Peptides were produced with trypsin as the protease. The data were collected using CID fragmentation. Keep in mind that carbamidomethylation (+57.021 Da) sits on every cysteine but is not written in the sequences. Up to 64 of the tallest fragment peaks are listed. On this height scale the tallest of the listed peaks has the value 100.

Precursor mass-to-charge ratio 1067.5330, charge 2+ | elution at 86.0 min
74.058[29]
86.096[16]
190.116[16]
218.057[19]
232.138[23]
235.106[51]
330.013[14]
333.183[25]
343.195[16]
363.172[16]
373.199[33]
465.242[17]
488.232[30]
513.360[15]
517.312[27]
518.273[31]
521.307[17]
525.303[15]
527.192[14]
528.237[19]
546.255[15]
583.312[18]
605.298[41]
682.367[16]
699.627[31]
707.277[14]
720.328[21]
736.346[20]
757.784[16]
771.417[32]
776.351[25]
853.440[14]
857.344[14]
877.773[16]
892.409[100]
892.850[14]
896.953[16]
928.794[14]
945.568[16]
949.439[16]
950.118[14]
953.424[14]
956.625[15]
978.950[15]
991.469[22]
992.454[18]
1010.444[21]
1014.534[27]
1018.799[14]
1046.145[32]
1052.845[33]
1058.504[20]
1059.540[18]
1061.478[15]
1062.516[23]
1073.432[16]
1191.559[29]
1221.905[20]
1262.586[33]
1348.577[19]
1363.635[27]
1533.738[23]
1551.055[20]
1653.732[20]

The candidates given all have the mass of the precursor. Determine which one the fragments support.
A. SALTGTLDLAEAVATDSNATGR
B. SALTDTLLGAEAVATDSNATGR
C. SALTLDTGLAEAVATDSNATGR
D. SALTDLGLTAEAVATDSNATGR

Selected: D, SALTDLGLTAEAVATDSNATGR.

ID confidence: 0.99
Fragment assignments:
L/I immonium 86.096
y2 232.138
y3 333.183
int. GLTA 343.195
b4 373.199
b5 488.232
y5 518.273
b6-H2O 583.312
y6 605.298
y7 720.328
b8 771.417
y9 892.409
y10 991.469
p-H2O 2+ 1058.504
y11 1062.516
y12 1191.559
y13 1262.586
y14 1363.635
y16 1533.738